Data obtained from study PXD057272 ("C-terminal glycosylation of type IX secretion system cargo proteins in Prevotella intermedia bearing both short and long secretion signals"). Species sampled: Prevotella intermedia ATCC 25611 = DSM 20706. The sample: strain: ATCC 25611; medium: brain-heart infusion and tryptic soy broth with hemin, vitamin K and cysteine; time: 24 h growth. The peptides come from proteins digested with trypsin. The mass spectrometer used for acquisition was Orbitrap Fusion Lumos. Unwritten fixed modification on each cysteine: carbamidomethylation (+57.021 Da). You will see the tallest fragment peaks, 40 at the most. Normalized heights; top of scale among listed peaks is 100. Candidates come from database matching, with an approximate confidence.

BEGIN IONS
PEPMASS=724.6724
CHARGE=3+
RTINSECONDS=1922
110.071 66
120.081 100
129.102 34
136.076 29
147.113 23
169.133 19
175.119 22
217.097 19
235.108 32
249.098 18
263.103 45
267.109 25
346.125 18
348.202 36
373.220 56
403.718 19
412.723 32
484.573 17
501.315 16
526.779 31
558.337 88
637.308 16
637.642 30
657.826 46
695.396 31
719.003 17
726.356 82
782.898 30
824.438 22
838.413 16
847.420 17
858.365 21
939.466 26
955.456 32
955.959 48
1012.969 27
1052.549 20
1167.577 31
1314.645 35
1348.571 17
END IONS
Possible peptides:
  FDSEELHFDIDEHGKPTR: 0.99
Mods: none | Molecular formula: C95H138N26O33 | Theoretical neutral mass: 2170.9920 Da | Error: +1.6 ppm | Share of listed intensity explained: 89% | Bond coverage: 15 of 17 | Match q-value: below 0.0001 | Organism: Prevotella intermedia | Residues whose order the peaks leave open: S3-E4, P16-T17
Annotation: 110.071 immonium H, 120.081 immonium F, 175.119 y1, 235.108 a2, 249.098 internal EH-H2O, 263.103 b2, 267.109 internal EH, 346.125 internal SEE, 348.202 y6++, 373.220 y3, 403.718 y7-H2O++, 412.723 y7++, 501.315 y4, 526.779 y9++, 558.337 y5, 637.308 y16+++, 637.642 y16+++ iso1, 657.826 y11++, 695.396 y6, 719.003 prec-NH3+++, 726.356 y12++, 782.898 y13++, 824.438 y7, 838.413 y14-H2O++, 847.420 y14++, 858.365 b7, 939.466 y8, 955.456 y16++, 955.959 y16++ iso1, 1012.969 y17++, 1052.549 y9, 1167.577 y10, 1314.645 y11, 1348.571 b11